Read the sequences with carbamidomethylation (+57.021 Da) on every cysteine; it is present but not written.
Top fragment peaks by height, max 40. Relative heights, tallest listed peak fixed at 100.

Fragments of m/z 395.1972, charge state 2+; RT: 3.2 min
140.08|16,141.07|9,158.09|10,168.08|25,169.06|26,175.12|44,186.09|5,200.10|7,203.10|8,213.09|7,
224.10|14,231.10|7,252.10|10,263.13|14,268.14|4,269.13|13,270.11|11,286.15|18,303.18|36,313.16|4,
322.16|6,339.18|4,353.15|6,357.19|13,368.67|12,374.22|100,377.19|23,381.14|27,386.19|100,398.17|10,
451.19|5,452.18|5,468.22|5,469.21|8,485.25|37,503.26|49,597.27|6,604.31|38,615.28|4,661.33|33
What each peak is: [(158.09, "a2"), (168.08, "b2-H2O"), (169.06, "b2-NH3"), (175.12, "y1"), (186.09, "b2"), (200.10, "int. AQ"), (203.10, "int. TE-CO"), (213.09, "int. TE-H2O"), (231.10, "int. TE"), (269.13, "b3-H2O"), (270.11, "b3-NH3"), (286.15, "y2-NH3"), (303.18, "y2"), (322.16, "y6-H2O^2"), (357.19, "y3-NH3"), (374.22, "y3"), (386.19, "p-H2O^2"), (398.17, "b4-H2O"), (469.21, "b5-H2O"), (485.25, "y4-H2O"), (503.26, "y4"), (597.27, "b6-H2O"), (604.31, "y5"), (615.28, "b6"), (661.33, "y6")]
Proposed peptides:
1) QGTEAQR - 99%
Calculated monoisotopic mass: 788.3777 Da | Precursor mass error: +2.7 ppm | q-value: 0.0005 | Protein match: Filensin (BFSP1, Q12934) | Protein's organism: Homo sapiens | Observed mass: 788.380 Da | Order not shown by the fragments: none

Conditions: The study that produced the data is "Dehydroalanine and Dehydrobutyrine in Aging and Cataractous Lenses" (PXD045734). Material from Homo sapiens was analysed. Conditions of this sample: material: lens fiber cells; extract: urea-insoluble fraction; lens region: outer nucleus. The sample was digested using trypsin. How were the spectra acquired? On Q Exactive, using HCD.